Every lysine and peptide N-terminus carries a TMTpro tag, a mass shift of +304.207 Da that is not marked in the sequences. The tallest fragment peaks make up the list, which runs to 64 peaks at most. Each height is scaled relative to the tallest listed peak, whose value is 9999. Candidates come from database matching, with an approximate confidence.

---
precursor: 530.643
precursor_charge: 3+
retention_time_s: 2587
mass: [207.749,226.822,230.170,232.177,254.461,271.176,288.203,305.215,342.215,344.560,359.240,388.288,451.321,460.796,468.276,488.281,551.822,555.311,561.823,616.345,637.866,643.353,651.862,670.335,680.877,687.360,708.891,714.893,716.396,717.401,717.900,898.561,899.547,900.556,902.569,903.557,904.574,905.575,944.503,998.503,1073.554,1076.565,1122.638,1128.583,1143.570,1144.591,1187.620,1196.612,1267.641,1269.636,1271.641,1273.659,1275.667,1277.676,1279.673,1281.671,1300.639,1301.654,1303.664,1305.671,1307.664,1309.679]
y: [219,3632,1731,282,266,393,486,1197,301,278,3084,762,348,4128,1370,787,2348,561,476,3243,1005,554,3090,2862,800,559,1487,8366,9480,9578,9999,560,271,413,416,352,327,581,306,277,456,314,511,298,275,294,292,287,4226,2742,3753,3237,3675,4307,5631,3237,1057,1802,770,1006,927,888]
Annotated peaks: {"288.203": "y2", "359.240": "y3", "488.281": "y4", "460.796": "y5 2+", "1122.638": "y7", "561.823": "y7 2+", "468.276": "b1", "555.311": "b2", "670.335": "b3", "551.822": "b4 2+", "616.345": "b5 2+", "651.862": "b6 2+", "271.176": "y2-NH3", "342.215": "y3-NH3", "902.569": "y5-H2O", "903.557": "y5-NH3", "643.353": "b6-NH3 2+", "305.215": "tag ion"}
Call: YSDKEALR - firm, 99%
Theoretical neutral mass: 1588.9070 Da | Intensity explained: 22% | Backbone bonds with an ion: 6 of 7 | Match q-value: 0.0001 | Source protein: Metallo-beta-lactamase superfamily protein (Bd2387, Q6MKK1) | Species: Bdellovibrio bacteriovorus

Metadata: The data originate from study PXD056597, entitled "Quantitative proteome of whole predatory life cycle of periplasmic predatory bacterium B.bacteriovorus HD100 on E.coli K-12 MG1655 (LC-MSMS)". Sample organism: Bdellovibrio bacteriovorus HD100. Recorded for this sample: strain: HD100 and K-12 MG1655; material: cell pellet; genotype: wild type; medium: Ca/HEPES buffer. Enzyme: trypsin. Instrument used: Orbitrap Fusion Lumos.